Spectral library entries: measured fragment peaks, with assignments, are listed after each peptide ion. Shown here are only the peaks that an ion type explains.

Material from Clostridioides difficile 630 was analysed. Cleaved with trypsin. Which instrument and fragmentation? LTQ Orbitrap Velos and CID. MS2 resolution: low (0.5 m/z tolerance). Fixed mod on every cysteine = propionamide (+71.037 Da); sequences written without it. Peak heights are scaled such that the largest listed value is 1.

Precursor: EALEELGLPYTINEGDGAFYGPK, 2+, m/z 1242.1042
611.39, 0.041 y5; 724.49, 0.047 b7-H2O; 739.44, 0.023 y7; 742.39, 0.056 b7;
855.42, 0.139 b8; 1115.67, 0.025 b10; 1154.56, 0.141 y11; 1267.75, 0.041 y12;
1329.94, 0.050 b12; 1368.80, 0.104 y13; 1369.85, 0.052 y13 isotope; 1628.82, 1.000 y15;
1799.03, 0.110 y17; 1800.01, 0.023 y17 isotope; 1912.09, 0.027 y18
Estimated confidence: 99%

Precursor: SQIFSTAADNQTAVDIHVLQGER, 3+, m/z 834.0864
329.16, 0.082 b3; 476.26, 0.060 b4; 563.31, 0.043 b5; 602.42, 0.036 y5;
669.53, 0.042 y12^2; 701.46, 0.034 y6; 717.35, 0.049 b7-H2O; 735.35, 0.068 b7;
762.50, 0.087 y21^3; 790.63, 0.105 y14^2; 806.48, 0.070 b8; 848.30, 0.130 y15^2;
883.74, 0.647 y16^2; 919.20, 0.399 y17^2; 951.66, 0.044 y8; 969.83, 0.347 y18^2;
1006.33, 0.092 b19^2; 1013.30, 0.706 y19^2; 1086.88, 1.000 y20^2; 1143.42, 0.525 y21^2
Estimated confidence: 99%